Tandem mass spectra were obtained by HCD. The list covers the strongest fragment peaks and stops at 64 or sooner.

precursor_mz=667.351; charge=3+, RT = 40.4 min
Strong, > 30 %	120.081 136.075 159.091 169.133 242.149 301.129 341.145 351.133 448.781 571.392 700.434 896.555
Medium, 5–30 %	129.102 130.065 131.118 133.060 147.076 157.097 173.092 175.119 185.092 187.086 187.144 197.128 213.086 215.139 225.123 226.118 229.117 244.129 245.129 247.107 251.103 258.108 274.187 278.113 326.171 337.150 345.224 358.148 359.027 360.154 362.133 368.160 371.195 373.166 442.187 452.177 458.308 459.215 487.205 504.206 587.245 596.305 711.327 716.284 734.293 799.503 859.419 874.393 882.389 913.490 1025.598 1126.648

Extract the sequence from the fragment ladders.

Converting the precursor at m/z 667.351 (3+) to neutral mass gives 1999.031 Da.

y series, read from the C-terminus, beginning at water plus a proton (19.018):
y1 175.119: +156.101 = R
y2 274.187: +99.068 = V
y3 345.224: +71.037 = A
y4 458.308: +113.084 = L/I
y5 571.392: +113.084 = L/I
y6 700.434: +129.042 = E
y7 799.503: +99.069 = V
y8 896.555: +97.052 = P
y9 1025.598: +129.043 = E
y10 1126.648: +101.050 = T
Between the last y ion and the whole peptide (MH+): 873.39 = an unread stretch

b-ion ladder, read starting at the N-terminus, from a single proton (1.007):
b2 242.149: +241.142 = a gap, perhaps L/I + Q
b3 371.195: +129.046 = E
b5 596.305: +225.110 = a gap, perhaps P + Q
b6 711.327: +115.022 = D
b7 874.393: +163.066 = Y

These singly charged ions give only part of the sequence: [241.142 Da]E[225.110 Da]DYTEPVELLAVR. Read L as L or I.

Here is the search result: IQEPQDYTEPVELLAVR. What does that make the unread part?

241.142: IQ, 241.143 by calculation
225.110: PQ, 225.111 by calculation
Its calculated mass is 1999.026 Da, and the precursor gives 1999.031.

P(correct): 99%
Matched peaks: 175.12 is y1 +R; 274.19 is y2 +V; 345.22 is y3 +A; 458.31 is y4 +L; 571.39 is y5 +L; 700.43 is y6 +E; 799.50 is y7 +V; 896.56 is y8 +P; 448.78 is y8 2+; 1025.60 is y9 +E; 1126.65 is y10 +T; 242.15 is b2 +IQ; 371.20 is b3 +E; 596.31 is b5 +PQ; 711.33 is b6 +D; 874.39 is b7 +Y; 225.12 is b2-NH3; 169.13 is int(PV-CO); 197.13 is int(PV); 226.12 is int(PQ); 229.12 is int(VE); 258.11 is int(QE); 326.17 is int(EPV); 341.15 is int(PQD); 504.21 is int(PQDY); 734.29 is int(PQDYTE); 136.08 is imm(Y)